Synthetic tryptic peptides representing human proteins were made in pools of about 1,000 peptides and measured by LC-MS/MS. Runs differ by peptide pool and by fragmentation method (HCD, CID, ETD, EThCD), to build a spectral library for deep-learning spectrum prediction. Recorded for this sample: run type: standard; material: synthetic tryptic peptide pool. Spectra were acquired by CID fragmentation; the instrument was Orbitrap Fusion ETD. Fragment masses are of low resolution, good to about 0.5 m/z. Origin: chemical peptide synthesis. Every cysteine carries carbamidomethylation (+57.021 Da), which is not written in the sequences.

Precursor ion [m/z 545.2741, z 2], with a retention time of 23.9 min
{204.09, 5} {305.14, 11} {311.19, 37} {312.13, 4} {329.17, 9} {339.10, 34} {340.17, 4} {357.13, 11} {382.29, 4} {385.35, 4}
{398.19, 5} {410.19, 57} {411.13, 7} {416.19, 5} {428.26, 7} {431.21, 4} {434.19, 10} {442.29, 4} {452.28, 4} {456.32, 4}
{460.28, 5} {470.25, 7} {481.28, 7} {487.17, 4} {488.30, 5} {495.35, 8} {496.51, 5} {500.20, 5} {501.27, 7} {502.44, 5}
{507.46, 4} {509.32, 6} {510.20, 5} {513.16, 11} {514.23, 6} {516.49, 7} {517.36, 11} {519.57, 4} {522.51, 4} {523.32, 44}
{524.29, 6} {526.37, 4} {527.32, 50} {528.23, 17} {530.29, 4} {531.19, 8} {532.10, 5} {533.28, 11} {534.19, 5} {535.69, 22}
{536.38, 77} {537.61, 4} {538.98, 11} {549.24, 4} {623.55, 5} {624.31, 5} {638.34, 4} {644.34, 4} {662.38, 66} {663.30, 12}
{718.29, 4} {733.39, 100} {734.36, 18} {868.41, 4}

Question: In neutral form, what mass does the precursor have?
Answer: 1088.534 Da, from (m/z − 1.00728) × 2.

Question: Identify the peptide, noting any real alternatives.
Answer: EGGIALDETGK, 0.99

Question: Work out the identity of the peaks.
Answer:
y2 204.09
y3 305.14
y4 434.19
y5 549.24
y6 662.38
y7 733.39
b4 357.13
b5 428.26
y4-18 416.19
y5-18 531.19
y6-18 644.34
b4-18 339.10
b5-18 410.19
b6-18 523.32
b7-18 638.34
b9-18 868.41
a4 329.17
precursor-18^2+ 536.38
b5-18 isotope 411.13
b6-18 isotope 524.29
y6 isotope 663.30
y7 isotope 734.36

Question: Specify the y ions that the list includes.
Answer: y2, y3, y4, y5, y6 and y7.

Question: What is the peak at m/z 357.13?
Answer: The peak at m/z 357.13 is assigned to b4, which represents the first 4 residues (EGGI), charge 1+.

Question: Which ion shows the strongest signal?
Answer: m/z 733.39: y7, the last 7 residues (ALDETGK), charge 1+.

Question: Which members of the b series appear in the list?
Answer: b4 and b5.